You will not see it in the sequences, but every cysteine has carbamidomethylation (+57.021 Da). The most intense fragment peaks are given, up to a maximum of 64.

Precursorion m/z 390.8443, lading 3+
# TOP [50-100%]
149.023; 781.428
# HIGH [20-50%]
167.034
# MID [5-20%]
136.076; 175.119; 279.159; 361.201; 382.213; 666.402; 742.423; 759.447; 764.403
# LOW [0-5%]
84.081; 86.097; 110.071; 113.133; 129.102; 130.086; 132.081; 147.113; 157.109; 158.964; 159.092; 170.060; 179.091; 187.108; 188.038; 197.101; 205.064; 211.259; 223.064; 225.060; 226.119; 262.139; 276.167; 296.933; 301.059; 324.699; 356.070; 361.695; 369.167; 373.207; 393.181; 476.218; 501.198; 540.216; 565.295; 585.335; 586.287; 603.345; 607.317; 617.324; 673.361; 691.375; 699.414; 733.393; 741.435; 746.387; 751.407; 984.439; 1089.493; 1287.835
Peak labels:
y1 +K: 147.113
y2 +D: 262.139
y3 +M: 393.181
y4 +M[Oxidation]: 540.216
y8: 984.439
y1-18: 129.102
y1-17: 130.086
y4-64: 476.218
Imm-K-17: 84.081
Imm-L/I: 86.097
Imm-H: 110.071
Imm-W: 159.092
First choice: WHHGIM[Oxidation]MDK
Certainty: 0.80
Alternatives: WHHGIMM[Oxidation]DK, 0.10
The site of the modification is ambiguous.
Source protein: Peptide/opine/nickel ABC uptake transporter, substrate-binding protein (NCAV_0776, A0A2K5AQR5)
Position in protein: 484-492
Species: Candidatus Nitrosocaldus

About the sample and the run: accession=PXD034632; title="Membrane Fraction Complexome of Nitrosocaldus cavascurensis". Sample from Candidatus Nitrosocaldus cavascurensis. Digestion protease: trypsin. The mass spectrometer used for acquisition was Q Exactive HF. Processing: isotope clusters collapsed and converted to charge 1; other peaks left as measured.